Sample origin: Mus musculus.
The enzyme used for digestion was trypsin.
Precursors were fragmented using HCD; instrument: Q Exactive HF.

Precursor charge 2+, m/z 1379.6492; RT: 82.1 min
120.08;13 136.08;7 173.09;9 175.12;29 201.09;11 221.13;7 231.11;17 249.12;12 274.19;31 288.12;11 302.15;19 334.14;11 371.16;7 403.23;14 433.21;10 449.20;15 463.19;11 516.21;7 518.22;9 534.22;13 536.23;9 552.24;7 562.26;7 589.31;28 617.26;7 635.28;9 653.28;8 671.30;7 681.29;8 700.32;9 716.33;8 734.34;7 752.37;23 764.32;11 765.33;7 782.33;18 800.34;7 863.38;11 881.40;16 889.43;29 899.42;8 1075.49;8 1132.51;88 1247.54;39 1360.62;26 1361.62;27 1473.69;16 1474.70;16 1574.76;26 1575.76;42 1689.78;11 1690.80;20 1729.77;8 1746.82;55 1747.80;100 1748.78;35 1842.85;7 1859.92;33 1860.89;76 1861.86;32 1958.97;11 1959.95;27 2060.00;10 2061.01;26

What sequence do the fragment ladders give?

The uncharged mass of the precursor at m/z 1379.6492 (2+) is 2757.284 Da.

The y series is read from the C-terminus and starts from water plus a proton (19.018):
y1 175.12: +156.10 = R
y2 274.19: +99.07 = V
y3 403.23: +129.04 = E
y4 589.31: +186.08 = W
y5 752.37: +163.06 = Y
y6 889.43: +137.06 = H
y? 1075.49: +186.06 = a gap (could be W, or A + D, or E + G, in either order)
y? 1132.51: +57.02 = G
y? 1247.54: +115.03 = D
y? 1360.62: +113.08 = L/I
y? 1473.69: +113.07 = L/I
y? 1574.76: +101.07 = T
y? 1689.78: +115.02 = D
y? 1746.82: +57.04 = G
y? 1958.97: +212.15 = a gap (could be L/I + V, in either order)
y? 2060.00: +101.03 = T
From the final y ion to the whole peptide (MH+): 698.29 = an unassigned stretch

Here is the b series, read from the N-terminus and starting from a proton (1.007):
b2 249.12: +248.11 = a gap (could be F + T, in either order)
b4 449.20: +200.08 = a gap (could be A + E, in either order)
b5 536.23: +87.03 = S
b7 800.34: +264.11 = a gap (could be T + Y, in either order)
b8 899.42: +99.08 = V

Joining the ladders at b 536.23 and y 2060.00: 163.07 = Y
Joining the ladders at b 899.42 and y 1746.82: 113.06 = L/I

Reading, N- to C-terminus: <gap 248.11><gap 200.08>SYTVLGDTLLDG<gap 186.06>HYWEVR (unresolved stretches are given as masses). I and L are not distinguished.

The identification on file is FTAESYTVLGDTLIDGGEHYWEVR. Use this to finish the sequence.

- FT: calculated 248.116, observed 248.11
- AE: calculated 200.080, observed 200.08
- GE: calculated 186.064, observed 186.06
Whole peptide: calculated 2757.292 Da, measured 2757.284.

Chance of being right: 0.99
Fragment assignments: 175.12 y_1; 274.19 y_2; 403.23 y_3; 589.31 y_4; 752.37 y_5; 889.43 y_6; 1075.49 y_8; 1132.51 y_9; 1247.54 y_10; 1360.62 y_11; 1473.69 y_12; 1574.76 y_13; 1689.78 y_14; 1746.82 y_15; 1958.97 y_17; 2060.00 y_18; 249.12 b_2; 449.20 b_4; 536.23 b_5; 800.34 b_7; 899.42 b_8; 1729.77 y_15-NH3; 1842.85 y_16-NH3; 231.11 b_2-H2O; 302.15 b_3-H2O; 518.22 b_5-H2O; 681.29 b_6-H2O; 782.33 b_7-H2O; 881.40 b_8-H2O; 221.13 a_2; 173.09 int TA; 201.09 int AE; 288.12 int AES; 120.08 imm F; 136.08 imm Y; 1361.62 y_11 13C; 1474.70 y_12 13C; 1575.76 y_13 13C